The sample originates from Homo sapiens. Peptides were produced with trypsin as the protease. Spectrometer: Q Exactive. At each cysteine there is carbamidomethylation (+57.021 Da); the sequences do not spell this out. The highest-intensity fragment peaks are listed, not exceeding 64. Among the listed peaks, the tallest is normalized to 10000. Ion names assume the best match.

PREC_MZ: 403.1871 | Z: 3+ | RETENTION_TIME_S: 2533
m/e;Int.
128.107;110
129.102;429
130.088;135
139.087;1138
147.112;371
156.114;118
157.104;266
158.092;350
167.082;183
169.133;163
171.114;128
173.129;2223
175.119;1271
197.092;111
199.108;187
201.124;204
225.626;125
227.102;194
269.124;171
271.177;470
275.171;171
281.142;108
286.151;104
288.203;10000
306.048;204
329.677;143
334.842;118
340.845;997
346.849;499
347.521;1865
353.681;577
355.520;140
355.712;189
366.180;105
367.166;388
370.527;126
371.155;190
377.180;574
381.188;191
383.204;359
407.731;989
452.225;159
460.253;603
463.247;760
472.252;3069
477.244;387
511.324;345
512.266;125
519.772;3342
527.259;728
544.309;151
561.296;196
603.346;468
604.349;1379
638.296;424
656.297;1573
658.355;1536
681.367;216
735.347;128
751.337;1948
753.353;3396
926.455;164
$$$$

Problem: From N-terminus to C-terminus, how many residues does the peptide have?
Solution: Peptide length = 10 residues.

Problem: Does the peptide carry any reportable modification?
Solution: Yes, specifically phosphorylation on S1.

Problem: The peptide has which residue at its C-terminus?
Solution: Arginine, symbol R.

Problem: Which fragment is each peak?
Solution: 175.119 (y1 +R) | 288.203 (y2 +L) | 460.253 (y4 +GD) | 561.296 (y5 +T) | 658.355 (y6 +P) | 329.677 (y6 2+) | 407.731 (y7 2+ +R) | 472.252 (y8 2+ +E) | 347.521 (y9 3+ +P) | 158.092 (y1-NH3) | 271.177 (y2-NH3) | 926.455 (y8-NH3) | 463.247 (y8-H2O 2+) | 512.266 (y9-NH3 2+) | 167.082 (b2-H3PO4) | 452.225 (b4-H3PO4) | 370.527 (prec-H3PO4 3+) | 171.114 (int PT-CO) | 199.108 (int PT) | 227.102 (int PE) | 286.151 (int ER) | 371.155 (int PTGD) | 383.204 (int PER)

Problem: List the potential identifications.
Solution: S[Phospho]PERPTGDLR
Confidence: 99%
Could also be: none close